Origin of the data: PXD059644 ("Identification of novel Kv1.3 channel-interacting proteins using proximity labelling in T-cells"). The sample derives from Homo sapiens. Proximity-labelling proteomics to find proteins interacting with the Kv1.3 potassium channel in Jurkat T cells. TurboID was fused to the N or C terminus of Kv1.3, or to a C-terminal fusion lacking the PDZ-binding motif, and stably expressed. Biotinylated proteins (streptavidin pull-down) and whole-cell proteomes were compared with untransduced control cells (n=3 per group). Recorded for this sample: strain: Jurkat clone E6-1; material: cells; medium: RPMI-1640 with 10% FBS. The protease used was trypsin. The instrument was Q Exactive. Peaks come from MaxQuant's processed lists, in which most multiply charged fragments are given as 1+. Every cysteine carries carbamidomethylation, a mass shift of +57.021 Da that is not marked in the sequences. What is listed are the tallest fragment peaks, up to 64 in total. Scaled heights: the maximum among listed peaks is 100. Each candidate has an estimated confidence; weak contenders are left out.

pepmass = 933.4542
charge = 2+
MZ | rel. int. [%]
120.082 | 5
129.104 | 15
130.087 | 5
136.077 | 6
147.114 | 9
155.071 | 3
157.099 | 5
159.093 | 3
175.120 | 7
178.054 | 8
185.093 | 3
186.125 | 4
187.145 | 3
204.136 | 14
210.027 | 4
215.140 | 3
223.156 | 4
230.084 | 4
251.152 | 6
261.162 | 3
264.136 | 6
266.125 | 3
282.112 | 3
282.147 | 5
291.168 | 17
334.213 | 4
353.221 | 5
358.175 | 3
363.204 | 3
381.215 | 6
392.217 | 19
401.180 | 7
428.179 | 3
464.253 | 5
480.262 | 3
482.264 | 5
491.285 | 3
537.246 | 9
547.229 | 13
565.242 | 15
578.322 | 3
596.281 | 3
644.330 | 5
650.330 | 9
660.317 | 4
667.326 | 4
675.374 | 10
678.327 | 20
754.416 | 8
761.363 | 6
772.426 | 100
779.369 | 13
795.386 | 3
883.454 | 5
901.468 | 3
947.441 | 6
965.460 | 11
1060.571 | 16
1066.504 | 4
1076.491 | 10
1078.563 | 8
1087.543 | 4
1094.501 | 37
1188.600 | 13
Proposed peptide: SPDGAHLTWEPPSVTSGK
Match probability: 0.99
Modified residues: none
Molecular formula: C82H124N22O28
Calculated mass: 1864.8955 Da
Mass error: -0.9 ppm
Bond coverage: 14 of 17
Neutral mass: 1864.894 Da
Stretches of unproven order: S1-P2, D3-A5
Fragment matches:
147.114 y1
204.136 y2
291.168 y3
392.217 y4
491.285 y5
578.322 y6
675.374 y7
772.426 y8
901.468 y9
1087.543 y10
1188.600 y11
185.093 b2
428.179 b5
565.242 b6
678.327 b7
779.369 b8
965.460 b9
1094.501 b10
596.281 b11 2+
129.104 y1-H2O
130.087 y1-NH3
186.125 y2-H2O
754.416 y8-H2O
883.454 y9-H2O
282.112 b3-H2O
547.229 b6-H2O
660.317 b7-H2O
761.363 b8-H2O
947.441 b9-H2O
1076.491 b10-H2O
157.099 a2
537.246 a6
650.330 a7
1066.504 a10
187.145 LT-CO internal
215.140 LT internal
223.156 HL-CO internal
251.152 HL internal
264.136 PPS-H2O internal
266.125 GAH internal
282.147 PPS internal
381.215 PPSV internal
482.264 PPSVT internal
159.093 Imm-W